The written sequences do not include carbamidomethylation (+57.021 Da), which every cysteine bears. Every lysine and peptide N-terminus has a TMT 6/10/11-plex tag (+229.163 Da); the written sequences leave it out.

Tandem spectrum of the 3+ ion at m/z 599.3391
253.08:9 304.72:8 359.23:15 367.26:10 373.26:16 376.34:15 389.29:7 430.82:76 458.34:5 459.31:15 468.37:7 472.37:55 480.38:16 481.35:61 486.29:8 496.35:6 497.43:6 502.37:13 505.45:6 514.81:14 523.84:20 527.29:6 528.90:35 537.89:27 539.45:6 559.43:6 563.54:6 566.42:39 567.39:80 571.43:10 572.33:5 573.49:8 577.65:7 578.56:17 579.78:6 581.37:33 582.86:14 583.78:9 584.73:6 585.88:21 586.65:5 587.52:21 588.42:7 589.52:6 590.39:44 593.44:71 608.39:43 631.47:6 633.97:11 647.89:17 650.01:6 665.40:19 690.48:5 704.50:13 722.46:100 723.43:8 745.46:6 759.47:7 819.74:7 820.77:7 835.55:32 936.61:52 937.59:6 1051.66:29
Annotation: {"389.29": "y3 +LTR", "502.37": "y4 +L", "665.40": "y5 +Y", "722.46": "y6 +G", "835.55": "y7 +I", "936.61": "y8 +T", "1051.66": "y9 +D", "367.26": "b1 +H", "480.38": "b2 +I", "608.39": "b3 +Q", "304.72": "b3^2+", "745.46": "b4 +H", "373.26": "b4^2+", "430.82": "b5^2+ +D", "481.35": "b6^2+ +T", "537.89": "b7^2+ +I", "359.23": "b7^3+", "566.42": "b8^2+ +G", "647.89": "b9^2+ +Y", "585.88": "y10-H2O^2+", "650.01": "y11-H2O^2+", "590.39": "b3-H2O", "472.37": "b6-H2O^2+", "528.90": "b7-H2O^2+", "704.50": "b10^2+ or y6-H2O", "593.44": "parent-H2O^3+", "723.43": "y6 iso1", "937.59": "y8 iso1"}
Proposed sequence: HIQHDTIGYLLTR, near certain, 99%
Mass error: +0.6 ppm
Explained intensity: 67%
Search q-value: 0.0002
From protein: N-alpha-acetyltransferase 25, NatB auxiliary subunit (NAA25, Q14CX7)
Residues: 536-548
Organism: Homo sapiens
Observed mass: 1794.995 Da
Residues whose order the peaks leave open: L11-R13

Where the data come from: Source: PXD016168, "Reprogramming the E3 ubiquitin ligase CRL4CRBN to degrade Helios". Species sampled: Homo sapiens. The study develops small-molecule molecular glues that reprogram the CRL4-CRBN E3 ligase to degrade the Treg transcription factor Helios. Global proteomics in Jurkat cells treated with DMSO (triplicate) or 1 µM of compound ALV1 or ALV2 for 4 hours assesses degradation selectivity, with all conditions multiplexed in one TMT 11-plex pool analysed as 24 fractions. Conditions of this sample: run type: fraction series; strain: Jurkat; material: cells; health: T-cell acute lymphoblastic leukemia cell line; time: 4 hours; tmt channels: vehicle (DMSO) x3, ALV1 1 µM, ALV2 1 µM; fraction: 16. The proteins underwent trypsin digestion. Data were collected with CID fragmentation on Orbitrap Fusion Lumos. Fragments were measured at unit resolution, so match them within 0.5 m/z.